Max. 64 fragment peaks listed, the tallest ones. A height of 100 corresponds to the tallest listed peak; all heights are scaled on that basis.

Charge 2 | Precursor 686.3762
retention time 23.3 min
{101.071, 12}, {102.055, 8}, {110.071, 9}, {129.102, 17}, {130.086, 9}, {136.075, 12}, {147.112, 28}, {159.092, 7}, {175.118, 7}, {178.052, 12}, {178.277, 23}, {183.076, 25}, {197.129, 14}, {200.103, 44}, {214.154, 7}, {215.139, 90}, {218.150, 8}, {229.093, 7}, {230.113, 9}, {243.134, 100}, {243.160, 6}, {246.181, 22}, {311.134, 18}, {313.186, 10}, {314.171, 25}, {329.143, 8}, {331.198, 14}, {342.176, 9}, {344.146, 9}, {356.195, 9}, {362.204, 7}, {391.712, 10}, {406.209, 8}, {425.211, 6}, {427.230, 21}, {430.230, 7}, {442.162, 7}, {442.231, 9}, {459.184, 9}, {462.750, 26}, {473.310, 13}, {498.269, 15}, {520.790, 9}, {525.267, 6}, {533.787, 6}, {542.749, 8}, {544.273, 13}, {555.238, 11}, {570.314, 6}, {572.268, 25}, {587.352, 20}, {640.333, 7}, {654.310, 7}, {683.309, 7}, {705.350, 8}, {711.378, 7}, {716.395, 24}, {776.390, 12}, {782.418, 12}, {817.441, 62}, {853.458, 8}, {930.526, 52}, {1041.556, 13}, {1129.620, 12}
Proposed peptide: LEAQLTENNIVK - 99%
Modifications: none | Theoretical neutral mass: 1370.7405 Da | Precursor mass error: -2.0 ppm | Matched intensity: 60% | Bond coverage: 9 of 11 | Order taken from the database: L1-E2, N9-I10
Marked peaks: Q immonium = 101.071, E immonium = 102.055, y1-18 = 129.102, y1-17 = 130.086, y1 = 147.112, internal-AQ = 200.103, a2 = 215.139, internal-NN = 229.093, b2 = 243.134, y2 = 246.181, internal-EAQ-18 = 311.134, internal-AQL = 313.186, b3 = 314.171, internal-EAQ = 329.143, internal-NNI = 342.176, b4 = 442.231, internal-TENN = 459.184, y4 = 473.310, y9-18^2 = 520.790, y5 = 587.352, y6 = 716.395, y7 = 817.441, y8 = 930.526, y9-17 = 1041.556, y10 = 1129.620

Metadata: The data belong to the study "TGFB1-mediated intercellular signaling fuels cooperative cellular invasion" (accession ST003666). Source organism: Homo sapiens. Sample details: material: conditioned medium; strain: leader subpopulation. The peptides come from proteins digested with trypsin. Recorded with HCD fragmentation (instrument: Thermo Orbitrap Fusion Lumos Tribrid).